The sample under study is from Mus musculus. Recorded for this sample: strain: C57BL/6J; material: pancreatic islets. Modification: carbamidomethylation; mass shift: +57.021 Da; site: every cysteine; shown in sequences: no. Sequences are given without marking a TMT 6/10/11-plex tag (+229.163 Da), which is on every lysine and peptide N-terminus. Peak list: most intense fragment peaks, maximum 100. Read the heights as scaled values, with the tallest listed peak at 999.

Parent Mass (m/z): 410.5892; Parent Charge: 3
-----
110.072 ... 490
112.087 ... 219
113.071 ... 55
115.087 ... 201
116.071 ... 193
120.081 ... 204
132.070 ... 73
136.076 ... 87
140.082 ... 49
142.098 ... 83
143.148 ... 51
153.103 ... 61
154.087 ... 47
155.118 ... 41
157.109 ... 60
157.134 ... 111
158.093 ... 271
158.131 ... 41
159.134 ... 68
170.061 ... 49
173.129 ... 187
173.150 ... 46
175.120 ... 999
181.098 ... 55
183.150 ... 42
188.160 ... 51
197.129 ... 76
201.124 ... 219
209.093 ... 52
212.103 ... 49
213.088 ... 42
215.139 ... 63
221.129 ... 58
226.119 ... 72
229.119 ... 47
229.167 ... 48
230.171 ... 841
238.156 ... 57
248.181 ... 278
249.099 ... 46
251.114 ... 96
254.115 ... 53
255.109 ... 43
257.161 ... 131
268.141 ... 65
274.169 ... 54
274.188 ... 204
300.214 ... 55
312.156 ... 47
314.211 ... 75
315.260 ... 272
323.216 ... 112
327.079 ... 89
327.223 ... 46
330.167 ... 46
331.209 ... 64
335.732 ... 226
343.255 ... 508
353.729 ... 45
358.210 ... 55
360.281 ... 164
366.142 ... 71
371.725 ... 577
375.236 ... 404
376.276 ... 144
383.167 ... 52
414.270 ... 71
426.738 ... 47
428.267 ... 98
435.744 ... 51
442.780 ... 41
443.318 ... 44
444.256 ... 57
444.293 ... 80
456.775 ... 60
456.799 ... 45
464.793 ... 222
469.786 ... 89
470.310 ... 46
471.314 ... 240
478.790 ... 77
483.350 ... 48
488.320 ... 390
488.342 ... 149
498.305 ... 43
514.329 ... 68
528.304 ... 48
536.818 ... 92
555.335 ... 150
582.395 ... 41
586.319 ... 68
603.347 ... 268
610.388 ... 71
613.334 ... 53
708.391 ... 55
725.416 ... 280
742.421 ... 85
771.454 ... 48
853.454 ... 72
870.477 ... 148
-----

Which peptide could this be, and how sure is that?
IQRN[Deamidated]LTVR (99%)

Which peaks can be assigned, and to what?
175.12 y1, 274.19 y2, 375.24 y3, 488.32 y4, 603.35 y5, 444.26 y7^2, 343.26 b1, 471.31 b2, 314.21 b3^2, 371.73 b4^2, 428.27 b5^2, 478.79 b6^2, 157.11 y1-H2O, 158.09 y1-NH3, 257.16 y2-NH3, 358.21 y3-NH3, 470.31 y4-H2O, 586.32 y5-NH3, 870.48 y7-NH3, 435.74 y7-NH3^2, 610.39 b3-NH3, 725.42 b4-NH3, 469.79 b6-H2O^2, 315.26 a1, 443.32 a2, 173.13 int TV-CO, 197.13 int LT-H2O, 201.12 int TV, 215.14 int LT, 229.12 int N[Deamidated]L, 312.16 int N[Deamidated]LT-H2O, 330.17 int N[Deamidated]LT, 112.09 Imm-R-NH3, 230.17 cleaved tag

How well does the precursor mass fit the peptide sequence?
The expected m/z is 410.5891, making the error +0.3 ppm.

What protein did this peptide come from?
Integrin alpha-1 (Itga1, Q3V3R4), residues 744 to 751.

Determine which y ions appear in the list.
y1, y2, y3, y4, y5 and y7.

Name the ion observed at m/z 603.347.
Peak m/z 603.347 -> y5: the last 5 residues (NLTVR), charge 1+.